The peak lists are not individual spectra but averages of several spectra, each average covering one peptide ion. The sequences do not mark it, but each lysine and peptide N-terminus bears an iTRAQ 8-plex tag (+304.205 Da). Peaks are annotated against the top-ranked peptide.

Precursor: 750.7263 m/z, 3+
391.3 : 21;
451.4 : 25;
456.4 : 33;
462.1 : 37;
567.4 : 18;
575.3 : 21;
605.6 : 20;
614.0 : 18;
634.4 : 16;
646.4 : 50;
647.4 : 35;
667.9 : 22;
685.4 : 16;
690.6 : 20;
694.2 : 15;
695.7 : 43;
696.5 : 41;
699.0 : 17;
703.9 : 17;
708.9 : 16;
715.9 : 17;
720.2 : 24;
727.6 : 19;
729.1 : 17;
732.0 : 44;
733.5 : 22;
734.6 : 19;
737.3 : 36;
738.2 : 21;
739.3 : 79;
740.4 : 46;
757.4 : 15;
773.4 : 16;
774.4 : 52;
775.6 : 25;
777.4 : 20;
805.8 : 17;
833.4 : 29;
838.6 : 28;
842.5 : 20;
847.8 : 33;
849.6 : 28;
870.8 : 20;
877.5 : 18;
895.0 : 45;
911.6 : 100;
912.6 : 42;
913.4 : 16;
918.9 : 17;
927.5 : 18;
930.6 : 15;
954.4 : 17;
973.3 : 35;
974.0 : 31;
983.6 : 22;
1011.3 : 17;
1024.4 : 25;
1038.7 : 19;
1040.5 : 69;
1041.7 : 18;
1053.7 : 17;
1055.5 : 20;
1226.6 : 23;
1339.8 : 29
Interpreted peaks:
| m/z | ion |
|---|---|
| 391.3 | y3 |
| 456.4 | y8 2+ |
| 462.1 | y4 |
| 567.4 | b2 |
| 575.3 | y5 |
| 614.0 | b8 2+ |
| 634.4 | y11 2+ |
| 646.4 | y6 |
| 739.3 | b4 or b10 2+ |
| 757.4 | y7-NH3 |
| 774.4 | y7 |
| 775.6 | y7 iso1 |
| 838.6 | b12 2+ |
| 842.5 | y15 2+ or a5 |
| 895.0 | b13 2+ |
| 911.6 | y8 |
| 912.6 | y8 iso1 |
| 930.6 | b14 2+ |
| 974.0 | b15 2+ |
| 983.6 | b6 |
| 1024.4 | y9 |
| 1038.7 | b16 2+ |
| 1040.5 | b7 |
| 1041.7 | b7 iso1 |
| 1226.6 | b8 |
| 1339.8 | b9 |
Candidate peptides: {"YVGDMLGWLHQALASER": "very strong"}
PTMs: only the fixed ones | Formula: C94[13C]7H156N27[15N]O28S | Calculated mass: 2249.1570 Da | Residues whose order the peaks leave open: Y1-V2, G3-L6

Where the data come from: Sample from Arabidopsis thaliana. The fragmentation method was CID. MS2 resolution: low (0.5 m/z tolerance).